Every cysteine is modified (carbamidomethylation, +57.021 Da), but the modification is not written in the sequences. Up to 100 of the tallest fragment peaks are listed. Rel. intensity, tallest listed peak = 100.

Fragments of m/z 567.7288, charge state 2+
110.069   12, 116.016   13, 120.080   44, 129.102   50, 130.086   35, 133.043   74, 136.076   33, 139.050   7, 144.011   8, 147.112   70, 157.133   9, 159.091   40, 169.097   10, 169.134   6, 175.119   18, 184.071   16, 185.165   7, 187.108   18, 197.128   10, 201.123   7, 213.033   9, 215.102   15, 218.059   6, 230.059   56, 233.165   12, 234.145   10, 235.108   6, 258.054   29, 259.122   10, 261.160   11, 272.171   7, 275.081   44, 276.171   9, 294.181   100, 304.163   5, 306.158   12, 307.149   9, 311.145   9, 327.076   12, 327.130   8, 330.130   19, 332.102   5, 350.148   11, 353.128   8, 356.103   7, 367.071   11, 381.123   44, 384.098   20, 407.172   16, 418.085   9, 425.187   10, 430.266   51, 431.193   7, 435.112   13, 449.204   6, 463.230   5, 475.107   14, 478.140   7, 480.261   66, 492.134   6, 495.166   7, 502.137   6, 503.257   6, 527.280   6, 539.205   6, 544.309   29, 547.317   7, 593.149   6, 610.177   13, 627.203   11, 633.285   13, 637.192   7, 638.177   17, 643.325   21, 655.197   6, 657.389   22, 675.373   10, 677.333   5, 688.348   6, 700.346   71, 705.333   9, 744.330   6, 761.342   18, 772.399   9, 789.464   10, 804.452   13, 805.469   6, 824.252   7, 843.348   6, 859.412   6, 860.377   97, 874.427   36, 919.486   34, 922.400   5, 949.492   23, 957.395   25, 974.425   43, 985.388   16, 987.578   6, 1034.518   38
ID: CNCGYWFK
How sure: almost certain
Alternatives: none found
Theoretical neutral mass: 1133.4423 Da; Error: +0.7 ppm; Share of listed intensity explained: 55%; Backbone bonds with an ion: 7 of 7; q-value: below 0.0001; Protein match: Cytochrome c oxidase subunit 5B, mitochondrial (g.915, A0A1B6F9C3); Residues: 105-112; Observed mass: 1133.443 Da
Annotated peaks: imm(F) 120.080, y(1)-18 129.102, y(1)-17 130.086, a(1) 133.043, imm(Y) 136.076, y(1) 147.112, imm(W) 159.091, int. CG 218.059, b(2)-17 258.054, b(2) 275.081, y(2)-18 276.171, y(2) 294.181, int. NCG 332.102, int. YW 350.148, int. CGY 381.123, int. GYW 407.172, b(3)-17 418.085, b(3) 435.112, y(3)-17 463.230, b(4)-17 475.107, y(3) 480.261, b(4) 492.134, int. NCGY 495.166, a(5) 627.203, b(5)-18 637.192, b(5)-17 638.177, y(4) 643.325, b(5) 655.197, y(5) 700.346, b(6)-17 824.252, y(6)-17 843.348, y(6) 860.377, y(7)-17 957.395, y(7) 974.425

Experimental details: Experimental condition: organism: Cuerna striata; material: spermatostyles (pooled from several males); extract: SDS-PAGE gel slice, in-gel tryptic digest; fraction: gel slice 2. Digestion was done with trypsin. Measurements were performed with Orbitrap Fusion Lumos as the instrument.